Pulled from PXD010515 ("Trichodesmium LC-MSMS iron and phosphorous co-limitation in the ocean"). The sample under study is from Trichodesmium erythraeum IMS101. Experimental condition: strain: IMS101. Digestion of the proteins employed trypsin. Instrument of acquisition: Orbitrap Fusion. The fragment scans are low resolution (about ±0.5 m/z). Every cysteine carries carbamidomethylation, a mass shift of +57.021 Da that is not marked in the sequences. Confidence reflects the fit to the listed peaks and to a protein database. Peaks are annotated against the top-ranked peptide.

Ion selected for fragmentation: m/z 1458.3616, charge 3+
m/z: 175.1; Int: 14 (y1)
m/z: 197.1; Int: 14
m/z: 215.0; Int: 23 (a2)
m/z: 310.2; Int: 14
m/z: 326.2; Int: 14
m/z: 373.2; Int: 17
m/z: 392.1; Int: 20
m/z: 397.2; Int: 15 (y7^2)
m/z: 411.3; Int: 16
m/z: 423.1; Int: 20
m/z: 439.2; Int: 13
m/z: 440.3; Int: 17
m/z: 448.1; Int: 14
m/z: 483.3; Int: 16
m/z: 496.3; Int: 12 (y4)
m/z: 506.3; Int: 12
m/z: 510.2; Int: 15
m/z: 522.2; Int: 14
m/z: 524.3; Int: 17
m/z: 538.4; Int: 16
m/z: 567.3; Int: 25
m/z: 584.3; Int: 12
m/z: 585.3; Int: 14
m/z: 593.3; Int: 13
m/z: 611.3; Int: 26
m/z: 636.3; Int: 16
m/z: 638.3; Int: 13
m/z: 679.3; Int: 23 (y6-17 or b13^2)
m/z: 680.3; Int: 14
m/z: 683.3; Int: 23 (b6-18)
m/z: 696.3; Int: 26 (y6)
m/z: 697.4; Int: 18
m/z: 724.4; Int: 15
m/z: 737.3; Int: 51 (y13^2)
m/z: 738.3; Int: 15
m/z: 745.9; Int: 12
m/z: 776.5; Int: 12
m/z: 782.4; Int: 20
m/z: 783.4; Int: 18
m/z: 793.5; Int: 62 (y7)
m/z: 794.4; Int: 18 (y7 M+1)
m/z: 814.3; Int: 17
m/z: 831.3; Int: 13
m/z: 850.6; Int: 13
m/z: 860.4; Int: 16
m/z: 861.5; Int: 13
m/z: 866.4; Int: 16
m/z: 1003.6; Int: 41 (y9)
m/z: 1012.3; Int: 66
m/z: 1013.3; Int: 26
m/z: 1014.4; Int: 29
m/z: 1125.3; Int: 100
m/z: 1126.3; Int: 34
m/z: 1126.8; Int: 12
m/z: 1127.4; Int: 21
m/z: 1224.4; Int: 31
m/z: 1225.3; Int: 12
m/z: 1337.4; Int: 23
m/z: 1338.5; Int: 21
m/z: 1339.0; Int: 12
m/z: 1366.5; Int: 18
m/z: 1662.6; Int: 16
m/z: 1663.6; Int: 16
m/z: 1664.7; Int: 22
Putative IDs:
1. ELLSEEELDAVGAGDQGLM[+15.9949]FGFACNETPELMPLPISLAHR, 0.50
2. ELLSEEELDAVGAGDQGLMFGFACNETPELM[+15.9949]PLPISLAHR, 0.10
3. none of these, 0.40
Precursor neutral mass: 4372.063 Da